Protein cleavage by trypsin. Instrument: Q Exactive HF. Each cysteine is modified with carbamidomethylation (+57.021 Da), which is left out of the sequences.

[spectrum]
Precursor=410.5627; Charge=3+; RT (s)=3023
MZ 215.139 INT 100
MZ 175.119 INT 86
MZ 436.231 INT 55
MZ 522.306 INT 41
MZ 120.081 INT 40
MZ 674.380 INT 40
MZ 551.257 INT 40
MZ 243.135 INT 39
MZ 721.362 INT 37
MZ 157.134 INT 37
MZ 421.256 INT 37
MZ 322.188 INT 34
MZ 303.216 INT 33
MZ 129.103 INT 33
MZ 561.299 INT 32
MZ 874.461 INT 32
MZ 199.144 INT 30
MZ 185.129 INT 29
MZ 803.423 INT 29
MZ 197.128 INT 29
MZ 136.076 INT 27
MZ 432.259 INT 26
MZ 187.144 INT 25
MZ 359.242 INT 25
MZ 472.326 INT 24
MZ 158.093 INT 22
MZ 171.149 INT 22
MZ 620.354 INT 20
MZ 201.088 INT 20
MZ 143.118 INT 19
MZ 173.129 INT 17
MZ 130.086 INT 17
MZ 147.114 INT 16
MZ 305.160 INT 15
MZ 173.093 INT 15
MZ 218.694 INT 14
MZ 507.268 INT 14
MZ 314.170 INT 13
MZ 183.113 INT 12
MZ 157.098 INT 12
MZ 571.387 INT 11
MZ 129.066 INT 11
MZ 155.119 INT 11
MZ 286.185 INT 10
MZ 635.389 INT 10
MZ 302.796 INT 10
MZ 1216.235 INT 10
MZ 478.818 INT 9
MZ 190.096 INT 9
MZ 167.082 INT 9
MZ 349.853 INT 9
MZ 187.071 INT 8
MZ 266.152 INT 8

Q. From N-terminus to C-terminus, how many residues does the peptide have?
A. Its length is 10 residues.

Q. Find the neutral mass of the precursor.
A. 1228.666 Da, found by subtracting 1.00728 from the m/z and multiplying the difference by 3.

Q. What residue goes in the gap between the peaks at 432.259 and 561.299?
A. Measured gap 129.040 versus residue mass 129.043: a match to glutamate (E).

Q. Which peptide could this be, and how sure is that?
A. LELAELEEKR
Estimated confidence: 0.99
Close rivals: -

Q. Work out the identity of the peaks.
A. 158.093 [y1-NH3+], 175.119 [y1+], 215.139 [a2+], 243.135 [b2+], 286.185 [y2-NH3+], 303.216 [y2+], 314.170 [int. ELA], 432.259 [y3+], 561.299 [y4+], 674.380 [y5+], 803.423 [y6+], 874.461 [y7+]

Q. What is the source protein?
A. HN-S family DNA-binding protein (PMIP26, B1VJ65, Proteus mirabilis), residues 58 to 67.

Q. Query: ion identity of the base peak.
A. The ion a2+ gives the peak at m/z 215.139; it corresponds to the first 2 residues (LE), charge 1+, minus CO.

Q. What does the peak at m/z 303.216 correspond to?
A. Ion: y2+. m/z: 303.216. Corresponds to the last 2 residues (KR), charge 1+.